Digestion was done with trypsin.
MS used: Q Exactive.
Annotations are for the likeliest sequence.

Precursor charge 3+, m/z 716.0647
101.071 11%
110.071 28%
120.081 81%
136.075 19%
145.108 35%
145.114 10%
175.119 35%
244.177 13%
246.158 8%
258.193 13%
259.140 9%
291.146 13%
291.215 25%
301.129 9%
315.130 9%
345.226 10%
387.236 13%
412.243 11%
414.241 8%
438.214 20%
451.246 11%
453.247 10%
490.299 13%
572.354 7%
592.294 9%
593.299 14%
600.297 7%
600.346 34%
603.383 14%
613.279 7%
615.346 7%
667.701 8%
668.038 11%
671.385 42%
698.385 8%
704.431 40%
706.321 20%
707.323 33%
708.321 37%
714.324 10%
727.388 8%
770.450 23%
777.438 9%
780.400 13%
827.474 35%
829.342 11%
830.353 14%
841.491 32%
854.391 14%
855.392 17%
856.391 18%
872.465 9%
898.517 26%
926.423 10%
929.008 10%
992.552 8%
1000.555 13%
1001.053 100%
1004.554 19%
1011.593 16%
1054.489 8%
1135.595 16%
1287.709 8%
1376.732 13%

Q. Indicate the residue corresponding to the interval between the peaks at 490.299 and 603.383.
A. Between the peaks lies a gap of 113.084, matching leucine or isoleucine (L/I), for which the residue mass is 113.084.

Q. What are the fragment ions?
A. 175.119 y1; 490.299 y4; 603.383 y5; 704.431 y6; 841.491 y7; 1004.554 y8; 1135.595 y9; 1376.732 y12; 244.177 b1; 600.346 b4; 671.385 b5; 770.450 b6; 827.474 b7; 898.517 b8; 1011.593 b9; 259.140 y2-NH3; 412.243 y7-H2O++; 572.354 a4; 315.130 int. NEA; 453.247 int. HTIT; 110.071 imm H; 136.075 imm Y; 145.108 whole tag

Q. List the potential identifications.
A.
* (+144.10)-VLNEAVGALMYHTITLTR [99%]

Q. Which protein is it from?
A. C-terminal-binding protein 1 (Ctbp1, O88712), residues 66 to 83.

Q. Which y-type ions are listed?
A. y1, y4, y5, y6, y7, y8, y9 and y12.